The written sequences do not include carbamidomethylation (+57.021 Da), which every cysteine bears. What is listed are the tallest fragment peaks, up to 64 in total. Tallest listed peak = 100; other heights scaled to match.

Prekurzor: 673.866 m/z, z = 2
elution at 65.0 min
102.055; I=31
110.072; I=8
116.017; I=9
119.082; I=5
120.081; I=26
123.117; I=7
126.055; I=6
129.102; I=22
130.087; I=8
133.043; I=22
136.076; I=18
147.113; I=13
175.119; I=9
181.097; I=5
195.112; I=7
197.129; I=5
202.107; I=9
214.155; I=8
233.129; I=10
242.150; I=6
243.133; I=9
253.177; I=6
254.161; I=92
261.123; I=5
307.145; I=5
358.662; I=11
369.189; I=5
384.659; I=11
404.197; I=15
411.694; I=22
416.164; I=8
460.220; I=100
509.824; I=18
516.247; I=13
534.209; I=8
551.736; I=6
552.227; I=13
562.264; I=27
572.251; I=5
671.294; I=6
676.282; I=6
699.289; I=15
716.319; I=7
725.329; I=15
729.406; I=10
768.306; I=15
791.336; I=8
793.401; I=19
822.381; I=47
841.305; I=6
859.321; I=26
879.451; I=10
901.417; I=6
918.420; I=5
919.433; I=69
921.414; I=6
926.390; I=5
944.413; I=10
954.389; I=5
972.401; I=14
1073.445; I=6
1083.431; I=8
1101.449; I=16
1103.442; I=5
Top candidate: QLVNVPQFM[Oxidation]VR (confidence 0.90)
Modifications: oxidation on M9 | Elemental formula: C60H99N17O16S | Explained intensity: 10% | Bond coverage: 3 of 10 | Protein's organism: Ectocarpus siliculosus
Ions assigned:
* 175.119 = y1
* 793.401 = y6
* 242.150 = b2
* 404.197 = y3-NH3
* 729.406 = y6-CH4SO
* 214.155 = a2
* 120.081 = Imm-F

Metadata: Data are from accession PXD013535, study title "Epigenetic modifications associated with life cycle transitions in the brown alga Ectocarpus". Material from Ectocarpus siliculosus was analysed. Sample conditions: strain: Ec32; material: histones from isolated nuclei; extract: acid-extracted histones, SDS-PAGE gel band, protease digest. Digestion was done with trypsin. MS/MS on Q Exactive HF-X, fragmentation by HCD.